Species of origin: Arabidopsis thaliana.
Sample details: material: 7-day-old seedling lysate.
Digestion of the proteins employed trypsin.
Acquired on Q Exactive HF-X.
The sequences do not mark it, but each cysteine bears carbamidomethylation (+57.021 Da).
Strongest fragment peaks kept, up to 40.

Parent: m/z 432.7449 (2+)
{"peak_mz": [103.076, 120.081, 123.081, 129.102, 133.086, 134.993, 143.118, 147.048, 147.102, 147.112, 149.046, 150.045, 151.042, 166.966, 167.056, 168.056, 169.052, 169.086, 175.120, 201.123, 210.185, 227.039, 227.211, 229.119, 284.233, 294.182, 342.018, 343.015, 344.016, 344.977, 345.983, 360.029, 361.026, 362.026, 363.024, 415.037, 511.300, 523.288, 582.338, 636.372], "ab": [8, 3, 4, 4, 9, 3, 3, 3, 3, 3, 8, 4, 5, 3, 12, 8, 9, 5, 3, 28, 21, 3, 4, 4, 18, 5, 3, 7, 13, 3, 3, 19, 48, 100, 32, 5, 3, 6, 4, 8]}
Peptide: DLLTQFK 90%
Modifications: none; Chemical formula: C40H65N9O12; Monoisotopic mass: 863.4753 Da; Bonds covered: 4 of 6; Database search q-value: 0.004
Matched peaks:
a2+: 201.12
y5+: 636.37
y4+: 523.29
y2+: 294.18
b2+: 229.12
y1-H2O+: 129.10
y1+: 147.11
immonium F: 120.08